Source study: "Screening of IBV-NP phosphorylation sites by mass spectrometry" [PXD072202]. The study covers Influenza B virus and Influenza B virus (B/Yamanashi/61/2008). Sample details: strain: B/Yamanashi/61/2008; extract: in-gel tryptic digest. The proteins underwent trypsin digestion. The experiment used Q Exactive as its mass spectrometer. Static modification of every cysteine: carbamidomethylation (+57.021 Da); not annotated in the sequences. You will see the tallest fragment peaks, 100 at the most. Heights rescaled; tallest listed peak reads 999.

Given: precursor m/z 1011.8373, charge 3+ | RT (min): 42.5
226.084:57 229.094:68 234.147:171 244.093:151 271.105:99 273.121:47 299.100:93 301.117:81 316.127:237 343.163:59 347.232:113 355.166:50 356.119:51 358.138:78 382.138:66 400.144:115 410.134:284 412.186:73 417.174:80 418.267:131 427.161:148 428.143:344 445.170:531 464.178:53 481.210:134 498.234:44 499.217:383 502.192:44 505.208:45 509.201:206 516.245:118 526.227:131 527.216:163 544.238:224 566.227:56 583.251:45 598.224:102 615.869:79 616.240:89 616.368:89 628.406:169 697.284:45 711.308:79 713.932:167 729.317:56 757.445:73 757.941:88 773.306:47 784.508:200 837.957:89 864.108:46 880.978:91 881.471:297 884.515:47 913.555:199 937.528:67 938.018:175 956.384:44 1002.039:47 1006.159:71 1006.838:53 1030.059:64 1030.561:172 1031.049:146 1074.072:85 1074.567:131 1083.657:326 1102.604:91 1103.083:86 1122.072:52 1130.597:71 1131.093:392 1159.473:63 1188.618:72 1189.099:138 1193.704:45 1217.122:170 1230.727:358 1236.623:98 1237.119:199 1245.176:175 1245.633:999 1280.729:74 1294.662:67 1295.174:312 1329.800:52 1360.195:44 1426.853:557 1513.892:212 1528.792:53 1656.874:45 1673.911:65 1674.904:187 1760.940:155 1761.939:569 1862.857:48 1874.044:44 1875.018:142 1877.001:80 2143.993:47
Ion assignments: 1245.633 is y25^2; 1426.853 is y13; 445.170 is b5; 1131.093 is y22^2; 1230.727 is y11; 428.143 is b5-NH3; 1083.657 is y10; 1295.174 is y26^2; 316.127 is b4; 544.238 is b6; 1513.892 is y14; 784.508 is y7; 913.555 is y8; 1237.119 is y25-NH3^2; 1030.561 is y19^2; 234.147 is y2; 1217.122 is y24^2; 628.406 is y6; 713.932 is y13^2; 527.216 is b6-NH3; 1760.940 is y16; 244.093 is int(NE); 427.161 is b5-H2O; 1074.567 is y20^2 iso1; 526.227 is b6-H2O; 418.267 is y4; 516.245 is a6; 347.232 is y3; 1236.623 is y25-H2O^2; 299.100 is b4-NH3; 880.978 is y16^2; 616.368 is y11^2 iso1; 757.941 is y14^2 iso1; 1074.072 is y20^2; 301.117 is int(GNE); 417.174 is a5; 615.869 is y11^2; 358.138 is int(GGNE); 757.445 is y14^2; 1188.618 is y23^2; 1006.159 is parent-NH3^3; 229.094 is int(GGN); 937.528 is y17^2; 1673.911 is y15; 343.163 is int(NEV); 226.084 is int(NE-H2O); 1122.072 is y22-H2O^2; 1329.800 is y12; 773.306 is b9; 1002.039 is y18^2; 583.251 is b7-H2O; 1656.874 is y15-NH3; 1874.044 is y17; 956.384 is b12-H2O
Candidates, best first:
  SGGNEVGGDGGSGQ(deam)ISCSPVFAVERPIALSK [25%]